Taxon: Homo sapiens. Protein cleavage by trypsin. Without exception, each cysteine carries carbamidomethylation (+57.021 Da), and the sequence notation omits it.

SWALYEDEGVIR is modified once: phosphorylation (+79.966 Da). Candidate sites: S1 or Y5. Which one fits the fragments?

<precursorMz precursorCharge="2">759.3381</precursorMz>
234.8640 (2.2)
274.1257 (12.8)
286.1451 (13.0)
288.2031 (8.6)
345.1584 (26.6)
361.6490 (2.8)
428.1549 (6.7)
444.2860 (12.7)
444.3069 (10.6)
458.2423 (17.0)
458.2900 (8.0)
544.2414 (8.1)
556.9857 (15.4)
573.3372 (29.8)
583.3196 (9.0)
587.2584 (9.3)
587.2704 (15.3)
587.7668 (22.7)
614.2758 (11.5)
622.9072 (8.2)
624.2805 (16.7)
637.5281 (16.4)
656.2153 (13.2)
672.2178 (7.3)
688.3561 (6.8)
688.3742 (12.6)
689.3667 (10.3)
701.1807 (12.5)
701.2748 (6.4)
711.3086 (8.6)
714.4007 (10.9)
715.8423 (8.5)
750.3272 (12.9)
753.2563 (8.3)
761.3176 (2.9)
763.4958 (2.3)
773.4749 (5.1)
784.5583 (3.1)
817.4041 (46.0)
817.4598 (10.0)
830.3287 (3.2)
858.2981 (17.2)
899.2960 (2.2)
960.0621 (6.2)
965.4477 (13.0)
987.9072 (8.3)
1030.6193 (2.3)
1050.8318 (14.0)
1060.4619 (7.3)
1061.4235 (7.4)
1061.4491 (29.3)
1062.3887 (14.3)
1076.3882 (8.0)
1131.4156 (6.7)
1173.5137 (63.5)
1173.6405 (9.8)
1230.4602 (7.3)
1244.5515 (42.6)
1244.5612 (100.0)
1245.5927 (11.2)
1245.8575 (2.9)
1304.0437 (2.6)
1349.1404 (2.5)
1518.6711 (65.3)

With the modification on Y5 there is a fit to b(3) at 345.1584, y(9) at 1173.5137 and y(10) at 1244.5515; with it on S1 there is not. The position is Y5, as in SWALY(+79.97)EDEGVIR.

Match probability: 0.99
Assignments:
288.2031 y(2)
345.1584 b(3)
428.1549 internal ALY(+79.97)
444.2860 y(4)
458.2423 b(4)
573.3372 y(5)
587.2584 y(9)^2+
614.2758 y(10)-17^2+
688.3561 y(6)
701.2748 b(5)
750.3272 precursor-18^2+
817.4041 y(7)
1131.4156 b(9)
1173.5137 y(9)
1230.4602 b(10)
1244.5515 y(10)